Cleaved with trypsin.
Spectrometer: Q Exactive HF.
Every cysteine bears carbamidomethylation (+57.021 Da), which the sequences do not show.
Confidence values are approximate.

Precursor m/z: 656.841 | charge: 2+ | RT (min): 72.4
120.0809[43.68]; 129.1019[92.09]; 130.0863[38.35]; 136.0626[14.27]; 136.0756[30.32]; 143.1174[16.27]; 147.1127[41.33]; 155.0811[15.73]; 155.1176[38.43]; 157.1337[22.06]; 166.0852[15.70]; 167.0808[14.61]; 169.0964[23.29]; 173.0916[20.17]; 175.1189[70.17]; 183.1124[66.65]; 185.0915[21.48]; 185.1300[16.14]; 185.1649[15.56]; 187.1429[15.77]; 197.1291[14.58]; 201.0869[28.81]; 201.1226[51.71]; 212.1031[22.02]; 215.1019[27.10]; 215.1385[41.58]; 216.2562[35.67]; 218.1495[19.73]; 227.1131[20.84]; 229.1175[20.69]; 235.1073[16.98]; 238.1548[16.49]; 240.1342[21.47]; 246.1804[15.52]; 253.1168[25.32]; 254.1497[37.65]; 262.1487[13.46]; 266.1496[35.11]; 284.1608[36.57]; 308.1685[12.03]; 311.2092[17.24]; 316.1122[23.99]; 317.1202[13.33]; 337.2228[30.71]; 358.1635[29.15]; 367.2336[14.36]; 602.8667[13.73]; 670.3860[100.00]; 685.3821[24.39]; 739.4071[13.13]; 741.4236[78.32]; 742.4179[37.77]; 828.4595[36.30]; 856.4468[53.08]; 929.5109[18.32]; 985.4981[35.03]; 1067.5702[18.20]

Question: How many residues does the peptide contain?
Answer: 12 residues long.

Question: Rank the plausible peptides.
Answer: VDIEDAPGIVER
Confidence in the match: 99%
Competing matches: none

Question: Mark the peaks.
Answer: 175.1189 = y1, 670.3860 = y6, 741.4236 = y7, 856.4468 = y8, 985.4981 = y9, 215.1019 = b2, 316.1122 = internal EDA, 367.2336 = internal PGIV